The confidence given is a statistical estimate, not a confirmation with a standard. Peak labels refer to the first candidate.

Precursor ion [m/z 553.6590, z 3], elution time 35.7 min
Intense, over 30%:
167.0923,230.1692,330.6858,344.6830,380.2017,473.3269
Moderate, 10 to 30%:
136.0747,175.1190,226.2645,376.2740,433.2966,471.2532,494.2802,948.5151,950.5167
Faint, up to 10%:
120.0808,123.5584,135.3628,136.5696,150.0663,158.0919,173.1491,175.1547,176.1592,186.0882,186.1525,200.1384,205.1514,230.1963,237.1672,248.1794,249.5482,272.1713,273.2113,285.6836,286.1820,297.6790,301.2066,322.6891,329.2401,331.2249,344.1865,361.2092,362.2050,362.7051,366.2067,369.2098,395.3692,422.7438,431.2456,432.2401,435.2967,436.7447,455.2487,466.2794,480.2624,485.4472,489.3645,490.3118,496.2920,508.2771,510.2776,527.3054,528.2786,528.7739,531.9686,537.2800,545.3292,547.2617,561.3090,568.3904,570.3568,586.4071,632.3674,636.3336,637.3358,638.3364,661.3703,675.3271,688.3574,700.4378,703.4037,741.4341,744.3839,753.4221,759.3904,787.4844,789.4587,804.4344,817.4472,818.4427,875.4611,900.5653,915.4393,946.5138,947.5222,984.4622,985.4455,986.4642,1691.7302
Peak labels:
376.27,y1
473.33,y2
237.17,y2(2+)
586.41,y3
787.48,y5
900.57,y6
494.28,b2
688.36,b3
344.68,b3(2+)
759.39,b4
380.20,b4(2+)
436.74,b5(2+)
480.26,b6(2+)
537.28,b7(2+)
471.25,b6-H2O(2+)
528.28,b7-H2O(2+)
466.28,a2
136.07,Y immonium
230.17,tag ion
Interpretation: [TMT6plex]-TYH[Carbamidomethyl]ALSNLPK[TMT6plex], 0.90
Mods: a TMT 6/10/11-plex tag on the N-terminus, carbamidomethylation on H3 and a TMT 6/10/11-plex tag on K10 | Chemical formula: C70[13C]8H125N17[15N]2O20 | Intensity explained: 47% | Protein: 26S proteasome non-ATPase regulatory subunit 11 (PSMD11, O00231) | Position in protein: 176-185

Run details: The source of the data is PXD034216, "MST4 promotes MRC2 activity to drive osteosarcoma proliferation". Sample species: Homo sapiens. Recorded for this sample: strain: SaOS-2; material: osteosarcoma cells; tmt mix: MST4 overexpression and empty vector control, three replicates each. Protease for the digest: trypsin. The peptide ions were fragmented by HCD; the mass spectrometer was Orbitrap Fusion.